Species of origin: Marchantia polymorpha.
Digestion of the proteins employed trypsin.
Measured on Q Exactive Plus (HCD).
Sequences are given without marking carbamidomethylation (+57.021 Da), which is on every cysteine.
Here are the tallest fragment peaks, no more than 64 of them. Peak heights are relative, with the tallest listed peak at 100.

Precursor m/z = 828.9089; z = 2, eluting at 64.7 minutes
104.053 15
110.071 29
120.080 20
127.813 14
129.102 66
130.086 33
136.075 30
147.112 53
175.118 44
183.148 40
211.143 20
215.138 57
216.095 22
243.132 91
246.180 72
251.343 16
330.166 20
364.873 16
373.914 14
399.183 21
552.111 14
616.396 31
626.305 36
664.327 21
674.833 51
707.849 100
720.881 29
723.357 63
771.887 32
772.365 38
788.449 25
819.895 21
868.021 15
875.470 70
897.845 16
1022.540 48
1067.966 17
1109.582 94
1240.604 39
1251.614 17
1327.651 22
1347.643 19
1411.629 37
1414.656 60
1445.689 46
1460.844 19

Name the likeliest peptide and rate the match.
1. LESSMSFSGDKLEVK (99%)

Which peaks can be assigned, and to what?
Imm-M 104.053 | Imm-F 120.080 | y1-18 129.102 | y1-17 130.086 | y1 147.112 | a2 215.138 | b2 243.132 | y2 246.180 | b3 330.166 | b4-18 399.183 | y5 616.396 | y12(2+) 664.327 | y13(2+) 707.849 | y14(2+) 772.365 | y7 788.449 | parent-18(2+) 819.895 | y8 875.470 | y9 1022.540 | y10 1109.582 | y11 1240.604 | y12 1327.651 | b13 1411.629 | y13 1414.656

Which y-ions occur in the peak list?
y1, y2, y5, y7, y8, y9, y10, y11, y12, y13 and y14.

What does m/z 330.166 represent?
For m/z 330.166, the assignment is b3: the first 3 residues (LES), charge 1+.

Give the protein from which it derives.
Peptidase M16 N-terminal domain-containing protein (Mp_1g01290, A0AAF6AK98), residues 773 to 787; number of other genes with the same peptide: 1.